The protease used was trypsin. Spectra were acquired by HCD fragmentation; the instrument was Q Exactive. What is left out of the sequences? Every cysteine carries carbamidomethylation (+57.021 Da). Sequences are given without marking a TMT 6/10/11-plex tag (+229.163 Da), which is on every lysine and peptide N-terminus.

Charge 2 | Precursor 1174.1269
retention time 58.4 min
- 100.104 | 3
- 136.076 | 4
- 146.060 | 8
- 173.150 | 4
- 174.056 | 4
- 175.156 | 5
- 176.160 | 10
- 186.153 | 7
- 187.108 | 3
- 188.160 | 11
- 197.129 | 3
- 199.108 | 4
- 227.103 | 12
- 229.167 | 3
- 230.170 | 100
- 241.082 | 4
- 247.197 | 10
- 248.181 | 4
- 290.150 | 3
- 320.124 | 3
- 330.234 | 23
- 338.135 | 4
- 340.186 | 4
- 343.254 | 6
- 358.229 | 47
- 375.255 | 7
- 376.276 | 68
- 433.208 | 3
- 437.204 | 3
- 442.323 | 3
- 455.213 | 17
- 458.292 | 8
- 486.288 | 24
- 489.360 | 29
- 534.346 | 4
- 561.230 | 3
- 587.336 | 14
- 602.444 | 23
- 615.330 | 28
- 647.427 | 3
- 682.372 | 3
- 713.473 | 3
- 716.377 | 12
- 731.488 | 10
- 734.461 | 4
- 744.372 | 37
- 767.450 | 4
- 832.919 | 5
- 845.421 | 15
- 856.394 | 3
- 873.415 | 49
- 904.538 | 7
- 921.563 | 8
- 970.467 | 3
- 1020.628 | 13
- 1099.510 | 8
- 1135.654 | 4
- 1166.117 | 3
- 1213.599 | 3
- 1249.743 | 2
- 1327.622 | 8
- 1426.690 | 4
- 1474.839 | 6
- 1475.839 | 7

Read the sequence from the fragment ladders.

Precursor: m/z 1174.1269; charge: 2+; neutral mass: 2346.239 Da.

y ions in order from the C-terminus, measured from water plus a proton (19.018):
y1 376.276: +357.258 = K(+229.16)
y2 489.360: +113.084 = L/I
y3 602.444: +113.084 = L/I
y4 731.488: +129.044 = E
y5 921.563: +190.075 = W(+3.99)
y6 1020.628: +99.065 = V
y7 1135.654: +115.026 = D
y 1474.839: +339.185 = residues left unassigned
Step from the final y ion to the whole peptide (MH+): 872.41 = residues left unassigned

b series from the N-terminal end, starting value H+ (1.007):
b1 358.229: +357.222 = Q with the terminal +229.16
b2 486.288: +128.059 = Q
b3 615.330: +129.042 = E
b4 744.372: +129.042 = E
b5 873.415: +129.043 = E
b6 970.467: +97.052 = P
b7 1099.510: +129.043 = E
b9 1327.622: +228.112 = a gap (could be D + L/I, or E + V, or M + P, in either order)
b10 1426.690: +99.068 = V

Across the two ladders, b 1099.510 to the complement of y 1135.654: 113.09 = L/I

So the match is QQEEEPEIDVW[+3.9949]ELLK, and its mass works out to 2346.236 Da. The steps do not tell L from I, so the letters chosen there are not shown by the ladders.

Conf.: probable
Peak assignments:
ion	m/z
internal EP-CO	199.108
internal EP	227.103
cleaved tag	230.170
internal VW[+3.9949]	290.150
internal W[+3.9949]E	320.124
a1	330.234
internal PEI	340.186
b1	358.229
y1	376.276
internal W[+3.9949]EL	433.208
internal PEID	455.213
a2	458.292
b2	486.288
y2	489.360
a3	587.336
y3	602.444
b3	615.330
y4-H2O	713.473
a4	716.377
y4	731.488
b4	744.372
a5	845.421
b5-NH3	856.394
b5	873.415
y5-NH3	904.538
y5	921.563
b6	970.467
y6	1020.628
b7	1099.510
y7	1135.654
b9	1327.622
b10	1426.690
y10	1474.839
y10 M+1	1475.839